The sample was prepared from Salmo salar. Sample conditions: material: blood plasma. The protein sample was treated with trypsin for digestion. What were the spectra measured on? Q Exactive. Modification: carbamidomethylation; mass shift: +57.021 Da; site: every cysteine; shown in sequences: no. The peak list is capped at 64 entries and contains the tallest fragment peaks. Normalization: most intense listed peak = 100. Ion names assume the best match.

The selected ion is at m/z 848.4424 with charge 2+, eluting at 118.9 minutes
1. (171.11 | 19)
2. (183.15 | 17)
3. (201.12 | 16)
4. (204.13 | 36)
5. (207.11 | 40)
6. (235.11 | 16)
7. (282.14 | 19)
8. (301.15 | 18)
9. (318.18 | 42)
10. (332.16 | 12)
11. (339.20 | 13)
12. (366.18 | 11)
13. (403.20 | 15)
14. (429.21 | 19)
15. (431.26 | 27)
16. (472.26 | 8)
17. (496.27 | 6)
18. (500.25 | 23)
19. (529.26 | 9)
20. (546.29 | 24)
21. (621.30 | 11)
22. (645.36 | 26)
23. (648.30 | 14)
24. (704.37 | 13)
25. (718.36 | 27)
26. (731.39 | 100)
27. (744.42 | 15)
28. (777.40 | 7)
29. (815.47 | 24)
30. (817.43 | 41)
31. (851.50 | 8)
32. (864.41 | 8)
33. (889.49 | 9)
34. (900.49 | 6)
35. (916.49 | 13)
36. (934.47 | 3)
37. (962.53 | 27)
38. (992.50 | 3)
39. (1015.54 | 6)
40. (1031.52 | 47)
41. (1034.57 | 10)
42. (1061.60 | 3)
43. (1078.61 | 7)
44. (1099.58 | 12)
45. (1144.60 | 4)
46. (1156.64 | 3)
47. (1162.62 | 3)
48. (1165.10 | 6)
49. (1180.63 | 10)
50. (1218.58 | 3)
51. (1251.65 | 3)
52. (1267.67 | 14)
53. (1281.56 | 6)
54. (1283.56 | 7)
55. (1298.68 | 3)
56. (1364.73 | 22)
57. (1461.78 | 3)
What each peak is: y14++ 731.39, y3 318.18, a2 207.11, y2 204.13, y4 431.26, y9 962.53, y6 645.36, y5 546.29, y8 815.47, int PPSFA 500.25, y13 1364.73, int AV 171.11, int PPS 282.14, b4 429.21, y3-NH3 301.15, b2 235.11, y7 744.42, int PSFA 403.20, y12 1267.67, b3 332.16, int FAF 366.18, int PSFAFA 621.30, y11 1180.63, y5-NH3 529.26, y11-H2O 1162.62, y14 1461.78
Peptide call: SFPPSFAFAVVDINGK (almost certain)
Modified residues: none; Theoretical neutral mass: 1694.8668 Da; Precursor mass error: +2.0 ppm; Explained intensity: 63%; Bond coverage: 12 of 15; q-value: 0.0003; Organism: Salmo salar